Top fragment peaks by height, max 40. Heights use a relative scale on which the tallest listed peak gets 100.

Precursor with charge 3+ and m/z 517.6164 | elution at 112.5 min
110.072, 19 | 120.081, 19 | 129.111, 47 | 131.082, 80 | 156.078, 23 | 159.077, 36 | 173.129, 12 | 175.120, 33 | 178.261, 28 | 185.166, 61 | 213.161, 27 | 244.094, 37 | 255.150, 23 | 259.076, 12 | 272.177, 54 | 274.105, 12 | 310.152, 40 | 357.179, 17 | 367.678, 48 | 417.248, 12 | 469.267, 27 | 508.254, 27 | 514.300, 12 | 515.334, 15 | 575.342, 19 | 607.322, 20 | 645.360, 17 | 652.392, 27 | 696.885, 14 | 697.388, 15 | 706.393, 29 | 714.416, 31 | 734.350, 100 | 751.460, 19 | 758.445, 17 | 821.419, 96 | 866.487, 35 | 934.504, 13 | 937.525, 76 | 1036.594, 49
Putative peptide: SADGAIVADVHQLVR
Probability: 0.99
PTMs: none
Chemical formula: C66H111N21O22
Precursor error: +3.9 ppm
Explained intensity: 41%
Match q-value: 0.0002
Neutral mass: 1549.827 Da
Annotated peaks: 110.072 is Imm-H | 131.082 is a(2) | 159.077 is b(2) | 175.120 is y(1) | 244.094 is internal ADG | 274.105 is b(3) | 357.179 is internal DGAI | 469.267 is y(8)++ | 515.334 is y(4) | 575.342 is y(10)++ | 652.392 is y(5) | 696.885 is y(13)++ | 697.388 is y(13)++ M+1 | 751.460 is y(6) | 866.487 is y(7) | 937.525 is y(8) | 1036.594 is y(9)

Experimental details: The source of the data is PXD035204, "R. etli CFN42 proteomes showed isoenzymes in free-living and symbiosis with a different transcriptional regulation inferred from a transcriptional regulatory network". Source organism: Rhizobium etli CFN 42. Conditions of this sample: strain: CFN42; material: bacteroids from root nodules; setting: symbiosis with Phaseolus vulgaris; time: 18 days post-inoculation. The proteins underwent trypsin digestion. Instrument: LTQ (fragmentation by HCD).